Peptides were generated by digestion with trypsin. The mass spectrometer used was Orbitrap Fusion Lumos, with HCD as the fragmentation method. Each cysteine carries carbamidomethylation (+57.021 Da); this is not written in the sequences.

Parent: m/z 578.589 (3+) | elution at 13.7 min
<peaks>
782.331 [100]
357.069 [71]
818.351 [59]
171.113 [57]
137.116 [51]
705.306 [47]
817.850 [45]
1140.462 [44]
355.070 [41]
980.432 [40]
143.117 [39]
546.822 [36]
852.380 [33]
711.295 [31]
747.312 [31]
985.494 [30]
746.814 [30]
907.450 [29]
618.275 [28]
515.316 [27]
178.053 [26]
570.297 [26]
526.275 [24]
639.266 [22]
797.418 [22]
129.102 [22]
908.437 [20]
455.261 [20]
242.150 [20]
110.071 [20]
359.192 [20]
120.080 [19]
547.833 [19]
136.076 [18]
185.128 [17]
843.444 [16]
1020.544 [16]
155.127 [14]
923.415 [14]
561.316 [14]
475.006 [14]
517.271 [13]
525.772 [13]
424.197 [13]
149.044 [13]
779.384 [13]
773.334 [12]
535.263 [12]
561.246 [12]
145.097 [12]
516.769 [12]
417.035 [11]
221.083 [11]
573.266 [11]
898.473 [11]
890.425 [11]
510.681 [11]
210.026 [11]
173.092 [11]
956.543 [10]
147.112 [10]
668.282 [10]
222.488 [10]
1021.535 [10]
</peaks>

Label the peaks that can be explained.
{"y(1) +R(+10.01)": 185.128, "y(3) +SS": 359.192, "y(5) +SD": 561.246, "y(6) +G": 618.275, "y(7) +S": 705.306, "y(8) +F": 852.380, "y(9) +A": 923.415, "y(10) +G": 980.432, "y(11) +C": 1140.462, "y(12)²⁺ +H": 639.266, "y(14)²⁺ +SG": 711.295, "y(15)²⁺ +A": 746.814, "y(16)²⁺ +A": 782.331, "y(17)²⁺ +A": 817.850, "b(2) +VA": 171.113, "b(3) +A": 242.150, "y(16)-H2O²⁺": 773.334, "a(2)": 143.117, "Imm-H": 110.071, "Imm-F": 120.080, "y(15)²⁺ M+1": 747.312, "y(17)²⁺ M+1": 818.351}

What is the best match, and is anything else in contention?
1) VAAASGHCGAFSGSDSSR(+10.01), probability 99%

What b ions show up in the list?
b2 and b3.